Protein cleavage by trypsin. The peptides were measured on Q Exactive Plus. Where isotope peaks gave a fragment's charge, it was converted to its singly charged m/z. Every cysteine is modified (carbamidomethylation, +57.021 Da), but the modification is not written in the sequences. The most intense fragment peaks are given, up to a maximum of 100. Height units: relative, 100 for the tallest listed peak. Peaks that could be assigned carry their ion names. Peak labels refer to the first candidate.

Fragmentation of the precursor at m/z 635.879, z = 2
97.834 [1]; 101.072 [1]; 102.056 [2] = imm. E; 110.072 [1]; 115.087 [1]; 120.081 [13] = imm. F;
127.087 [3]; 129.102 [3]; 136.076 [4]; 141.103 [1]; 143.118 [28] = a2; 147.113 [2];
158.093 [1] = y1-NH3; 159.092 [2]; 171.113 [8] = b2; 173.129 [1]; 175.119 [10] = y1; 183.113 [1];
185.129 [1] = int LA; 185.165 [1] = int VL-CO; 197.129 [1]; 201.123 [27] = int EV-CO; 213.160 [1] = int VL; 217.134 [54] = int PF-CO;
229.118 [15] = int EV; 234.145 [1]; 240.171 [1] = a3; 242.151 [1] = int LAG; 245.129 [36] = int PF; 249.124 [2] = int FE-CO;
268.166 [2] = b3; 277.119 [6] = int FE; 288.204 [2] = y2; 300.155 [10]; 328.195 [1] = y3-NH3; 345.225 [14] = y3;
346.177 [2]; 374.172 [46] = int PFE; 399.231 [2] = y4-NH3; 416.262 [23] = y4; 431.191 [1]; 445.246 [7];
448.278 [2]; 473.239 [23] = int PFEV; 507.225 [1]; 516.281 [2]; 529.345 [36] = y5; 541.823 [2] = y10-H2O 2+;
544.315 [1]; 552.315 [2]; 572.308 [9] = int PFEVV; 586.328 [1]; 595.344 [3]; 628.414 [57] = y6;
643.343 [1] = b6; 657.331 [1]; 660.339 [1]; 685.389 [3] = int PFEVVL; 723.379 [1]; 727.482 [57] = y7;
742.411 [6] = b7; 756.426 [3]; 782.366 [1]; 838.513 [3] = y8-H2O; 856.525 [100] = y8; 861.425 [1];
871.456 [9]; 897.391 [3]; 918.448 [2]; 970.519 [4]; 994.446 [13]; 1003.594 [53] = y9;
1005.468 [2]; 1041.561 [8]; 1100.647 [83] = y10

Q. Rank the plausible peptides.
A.
* GIPFEVVLAGIR	very high

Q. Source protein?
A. Adenine deaminase (PA0148, Q9I6Y4), residues 106 to 117.

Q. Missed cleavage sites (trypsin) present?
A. Zero.

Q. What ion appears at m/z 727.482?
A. Ion: y7. m/z: 727.482. Corresponds to the last 7 residues (VVLAGIR), charge 1+.